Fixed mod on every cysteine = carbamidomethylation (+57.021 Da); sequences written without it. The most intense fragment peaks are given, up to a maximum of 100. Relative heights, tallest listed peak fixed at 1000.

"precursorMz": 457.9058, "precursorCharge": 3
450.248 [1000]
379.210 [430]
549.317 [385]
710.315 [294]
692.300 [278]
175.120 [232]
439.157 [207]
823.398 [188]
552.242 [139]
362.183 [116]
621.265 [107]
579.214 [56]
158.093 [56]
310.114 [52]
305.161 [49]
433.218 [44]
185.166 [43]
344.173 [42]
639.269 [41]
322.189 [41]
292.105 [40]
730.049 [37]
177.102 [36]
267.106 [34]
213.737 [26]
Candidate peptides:
1) GDHELSALVAGFR: near certain
Mods: none | Molecular formula: C60H94N18O19 | Monoisotopic mass: 1370.6943 Da | Mass error: +1.0 ppm | Intensity explained: 93% | Cleavages seen: 10 of 12 | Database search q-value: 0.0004 | Source protein: Uncharacterized protein (THAPSDRAFT_3817, B8BYV5) | Location: 61-73
Annotated peaks:
y1-NH3: 158.09
y1: 175.12
b3-H2O: 292.11
y2-NH3: 305.16
b3: 310.11
y2: 322.19
y3-NH3: 362.18
y3: 379.21
y4-NH3: 433.22
b4: 439.16
y4: 450.25
y5: 549.32
b5: 552.24
b6-H2O: 621.27
b6: 639.27
b7-H2O: 692.30
b7: 710.32
b8: 823.40

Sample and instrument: The sample: organism: Thalassiosira pseudonana; strain: CCMP1335; material: whole cells; treatment: cobalt added (no zinc); time: log phase; medium: EDTA-buffered trace metal seawater medium. Protease used: trypsin. The instrument used was Q Exactive.